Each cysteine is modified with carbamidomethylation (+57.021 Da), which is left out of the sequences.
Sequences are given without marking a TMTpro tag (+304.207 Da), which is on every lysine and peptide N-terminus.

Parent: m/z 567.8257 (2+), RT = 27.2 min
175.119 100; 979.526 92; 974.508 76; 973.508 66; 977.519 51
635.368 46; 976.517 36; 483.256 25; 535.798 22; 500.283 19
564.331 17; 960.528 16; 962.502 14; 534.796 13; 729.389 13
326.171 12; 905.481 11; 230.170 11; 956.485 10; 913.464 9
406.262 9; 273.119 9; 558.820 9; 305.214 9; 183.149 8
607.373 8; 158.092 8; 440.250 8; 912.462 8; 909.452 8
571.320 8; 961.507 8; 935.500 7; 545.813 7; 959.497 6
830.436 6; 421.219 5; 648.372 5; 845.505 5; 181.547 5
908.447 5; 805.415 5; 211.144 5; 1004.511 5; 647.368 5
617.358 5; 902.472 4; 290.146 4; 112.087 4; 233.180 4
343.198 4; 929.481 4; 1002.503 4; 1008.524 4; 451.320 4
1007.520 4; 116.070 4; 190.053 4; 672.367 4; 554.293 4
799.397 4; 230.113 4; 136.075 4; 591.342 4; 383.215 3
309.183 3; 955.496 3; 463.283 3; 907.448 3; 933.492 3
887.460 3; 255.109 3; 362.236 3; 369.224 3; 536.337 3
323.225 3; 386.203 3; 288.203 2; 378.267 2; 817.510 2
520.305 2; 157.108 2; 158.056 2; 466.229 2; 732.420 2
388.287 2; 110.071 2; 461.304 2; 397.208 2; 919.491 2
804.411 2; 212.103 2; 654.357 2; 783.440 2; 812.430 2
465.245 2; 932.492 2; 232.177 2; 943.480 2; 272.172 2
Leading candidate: TGTAPLDR (very high, 99%)
Modified residues: only the fixed ones
Monoisotopic mass: 1133.6365 Da
Precursor mass error: +0.3 ppm
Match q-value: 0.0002
Stretches of unproven order: none
Identified fragments: imm. R-NH3 (112.09); y1-H2O (157.11); y1-NH3 (158.09); y1 (175.12); int(GTA-H2O) (212.10); int(GTA) (230.11); y2-NH3 (273.12); y2 (290.15); whole tag (305.21); int(PLD) (326.17); a1 (378.27); y3-NH3 (386.20); int(APLD) (397.21); b1 (406.26); b2 (463.28); y4-NH3 (483.26); y4 (500.28); a3 (536.34); y5-NH3 (554.29); precursor-H2O 2+ (558.82); b3 (564.33); y5 (571.32); a4 (607.37); b4-H2O (617.36); b4 (635.37); y6-H2O (654.36); y6 (672.37); y7 (729.39); b5 (732.42); a6 (817.51); b6 (845.51); b7 (960.53)

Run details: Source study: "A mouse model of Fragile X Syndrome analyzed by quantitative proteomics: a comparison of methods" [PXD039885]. The sample under study is from Mus musculus. Cryopulverized cerebellum lysed by sonication, DTT/CAA, SP3 cleanup and on-bead Trypsin/LysC digestion; TMTpro labeling and high pH reverse phase fractionation; EASY-nLC 1200, 50 cm EASY-Spray column, Orbitrap Eclipse with MS2, SPS-MS3 or RTS-MS3 acquisition. Sample conditions: material: cerebellum; tmt mix: wild type and Fmr1 knockout. For digestion, trypsin was used. Acquisition: HCD on Orbitrap Eclipse.